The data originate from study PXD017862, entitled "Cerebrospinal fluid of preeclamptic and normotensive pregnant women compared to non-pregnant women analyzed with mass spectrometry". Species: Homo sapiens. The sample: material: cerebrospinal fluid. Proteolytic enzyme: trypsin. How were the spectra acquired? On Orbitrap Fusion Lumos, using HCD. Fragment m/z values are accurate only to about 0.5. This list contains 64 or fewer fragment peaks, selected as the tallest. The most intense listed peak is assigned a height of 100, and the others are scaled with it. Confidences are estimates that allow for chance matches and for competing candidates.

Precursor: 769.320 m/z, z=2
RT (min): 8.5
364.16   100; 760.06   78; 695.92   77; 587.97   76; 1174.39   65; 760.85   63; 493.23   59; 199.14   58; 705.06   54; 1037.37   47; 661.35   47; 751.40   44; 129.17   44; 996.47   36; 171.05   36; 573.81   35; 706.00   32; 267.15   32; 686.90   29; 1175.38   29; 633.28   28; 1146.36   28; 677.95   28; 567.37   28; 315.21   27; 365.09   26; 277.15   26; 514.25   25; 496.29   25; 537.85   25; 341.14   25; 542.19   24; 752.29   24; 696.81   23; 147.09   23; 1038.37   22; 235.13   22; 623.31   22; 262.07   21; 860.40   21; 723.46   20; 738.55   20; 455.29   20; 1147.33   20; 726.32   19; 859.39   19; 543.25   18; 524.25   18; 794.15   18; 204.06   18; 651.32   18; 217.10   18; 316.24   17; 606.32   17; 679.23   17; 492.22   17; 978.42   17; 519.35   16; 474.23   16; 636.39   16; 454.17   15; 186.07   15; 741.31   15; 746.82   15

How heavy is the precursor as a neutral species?
Neutral mass = 2 × (m/z − 1.00728) = 1536.625 Da.

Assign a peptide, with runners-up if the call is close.
TDTSHHDQDHPTF
Posterior probability: 0.99

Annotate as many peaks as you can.
m/z 199.14: b2-H2O
m/z 217.10: b2
m/z 267.15: y2
m/z 364.16: y3
m/z 365.09: y3 isotope
m/z 514.25: a5
m/z 519.35: b9 2+
m/z 524.25: b5-H2O
m/z 542.19: b5
m/z 567.37: y9 2+
m/z 587.97: b10 2+
m/z 636.39: b11 2+
m/z 651.32: a6
m/z 661.35: y11 2+ or b6-H2O
m/z 679.23: b6
m/z 686.90: b12 2+
m/z 726.32: y6-H2O
m/z 760.06: prec-H2O 2+
m/z 794.15: b7
m/z 859.39: y7
m/z 978.42: y8-H2O
m/z 996.47: y8
m/z 1037.37: b9
m/z 1038.37: b9 isotope
m/z 1174.39: b10
m/z 1175.38: b10 isotope

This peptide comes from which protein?
Alpha-1-antitrypsin (SERPINA1, P01009), residues 35 to 47.

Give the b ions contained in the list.
b2, b5, b6, b7, b9, b10, b11 and b12.